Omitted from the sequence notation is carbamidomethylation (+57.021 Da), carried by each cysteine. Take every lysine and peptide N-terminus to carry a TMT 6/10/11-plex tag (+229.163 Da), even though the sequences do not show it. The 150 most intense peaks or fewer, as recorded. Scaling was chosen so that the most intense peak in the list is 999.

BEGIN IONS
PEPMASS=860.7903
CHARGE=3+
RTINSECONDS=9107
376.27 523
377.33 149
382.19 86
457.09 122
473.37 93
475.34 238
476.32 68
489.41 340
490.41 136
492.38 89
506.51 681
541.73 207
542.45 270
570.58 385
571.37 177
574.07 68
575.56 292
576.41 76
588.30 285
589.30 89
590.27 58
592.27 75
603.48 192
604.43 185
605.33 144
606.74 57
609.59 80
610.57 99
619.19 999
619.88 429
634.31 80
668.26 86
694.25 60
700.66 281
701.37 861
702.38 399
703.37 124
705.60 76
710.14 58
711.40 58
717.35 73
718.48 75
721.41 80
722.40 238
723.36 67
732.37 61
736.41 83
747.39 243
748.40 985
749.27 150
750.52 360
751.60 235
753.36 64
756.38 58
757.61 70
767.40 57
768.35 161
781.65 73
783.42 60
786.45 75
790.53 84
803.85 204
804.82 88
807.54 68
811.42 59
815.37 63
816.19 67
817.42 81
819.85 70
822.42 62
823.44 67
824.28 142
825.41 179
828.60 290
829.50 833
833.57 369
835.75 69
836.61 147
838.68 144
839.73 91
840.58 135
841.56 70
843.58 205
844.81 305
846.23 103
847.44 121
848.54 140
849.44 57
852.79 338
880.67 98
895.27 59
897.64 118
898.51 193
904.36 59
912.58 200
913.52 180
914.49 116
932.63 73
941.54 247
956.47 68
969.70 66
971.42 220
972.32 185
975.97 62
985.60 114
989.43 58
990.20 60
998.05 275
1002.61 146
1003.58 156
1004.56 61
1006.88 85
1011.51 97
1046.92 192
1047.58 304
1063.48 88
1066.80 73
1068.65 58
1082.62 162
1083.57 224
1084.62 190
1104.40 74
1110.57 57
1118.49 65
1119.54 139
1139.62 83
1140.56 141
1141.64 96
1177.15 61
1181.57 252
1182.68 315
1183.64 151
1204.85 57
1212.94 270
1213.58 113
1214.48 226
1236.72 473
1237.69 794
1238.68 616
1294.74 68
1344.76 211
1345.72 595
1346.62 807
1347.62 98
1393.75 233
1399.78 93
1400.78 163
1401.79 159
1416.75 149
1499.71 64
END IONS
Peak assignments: 376.27 -> y1+; 377.33 -> y1+ isotope; 473.37 -> b2+; 489.41 -> y2+; 490.41 -> y2+ isotope; 570.58 -> y8++; 588.30 -> b3+; 589.30 -> b3+ isotope; 604.43 -> y3+; 619.19 -> y9++; 700.66 -> y10++; 701.37 -> b4+; 702.38 -> b4+ isotope; 721.41 -> b11++; 829.50 -> b13-H2O++; 838.68 -> b13++; 848.54 -> y5+; 849.44 -> y5+ isotope; 932.63 -> b15++; 1002.61 -> y7+; 1011.51 -> b7+; 1082.62 -> b8+; 1139.62 -> y8+; 1181.57 -> b9+; 1236.72 -> y9+; 1344.76 -> b10+; 1399.78 -> y10+
Proposed sequence: NEDIPNVAVYPHN[Ammonia-loss]GMIDLK
P(correct): 75%
Could also be: another sequence or form (confidence 25%)

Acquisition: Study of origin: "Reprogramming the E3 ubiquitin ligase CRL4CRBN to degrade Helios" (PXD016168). Source species: Homo sapiens. The sample: run type: fraction series; strain: Jurkat; material: cells; health: T-cell acute lymphoblastic leukemia cell line; time: 4 hours; tmt channels: vehicle (DMSO) x3, ALV1 1 µM, ALV2 1 µM; fraction: 8. The sample was digested using trypsin. Data were collected with CID fragmentation on Orbitrap Fusion Lumos. The fragment scans are low resolution (about ±0.5 m/z).